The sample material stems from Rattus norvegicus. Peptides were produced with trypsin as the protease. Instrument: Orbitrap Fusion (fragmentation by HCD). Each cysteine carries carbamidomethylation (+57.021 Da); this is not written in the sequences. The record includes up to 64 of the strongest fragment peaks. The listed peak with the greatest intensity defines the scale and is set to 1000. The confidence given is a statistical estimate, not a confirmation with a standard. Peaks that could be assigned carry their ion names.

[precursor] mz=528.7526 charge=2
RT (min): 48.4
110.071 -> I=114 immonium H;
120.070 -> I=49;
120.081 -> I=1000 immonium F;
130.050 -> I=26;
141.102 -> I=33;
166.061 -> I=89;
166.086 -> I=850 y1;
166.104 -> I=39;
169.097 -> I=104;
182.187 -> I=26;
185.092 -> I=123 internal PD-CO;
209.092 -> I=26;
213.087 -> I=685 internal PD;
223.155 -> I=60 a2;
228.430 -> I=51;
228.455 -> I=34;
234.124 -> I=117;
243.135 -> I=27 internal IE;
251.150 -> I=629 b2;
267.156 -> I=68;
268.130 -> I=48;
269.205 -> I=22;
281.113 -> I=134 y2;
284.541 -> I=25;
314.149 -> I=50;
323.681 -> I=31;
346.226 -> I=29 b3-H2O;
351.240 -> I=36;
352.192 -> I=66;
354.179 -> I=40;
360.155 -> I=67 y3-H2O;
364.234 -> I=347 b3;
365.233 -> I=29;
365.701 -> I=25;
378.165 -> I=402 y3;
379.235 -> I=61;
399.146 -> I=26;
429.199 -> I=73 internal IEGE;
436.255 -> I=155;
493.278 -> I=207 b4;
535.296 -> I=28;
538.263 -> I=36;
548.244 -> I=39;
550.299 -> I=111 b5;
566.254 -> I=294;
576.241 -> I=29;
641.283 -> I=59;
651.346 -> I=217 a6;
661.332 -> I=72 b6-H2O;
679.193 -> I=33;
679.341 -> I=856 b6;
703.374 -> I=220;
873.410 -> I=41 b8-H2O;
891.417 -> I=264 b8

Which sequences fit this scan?
IHIEGEPDF
Est. probability: 99%

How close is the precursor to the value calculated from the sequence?
theoretical_mz=528.7535; error=-1.6 ppm.

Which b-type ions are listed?
b2, b3, b4, b5, b6 and b8.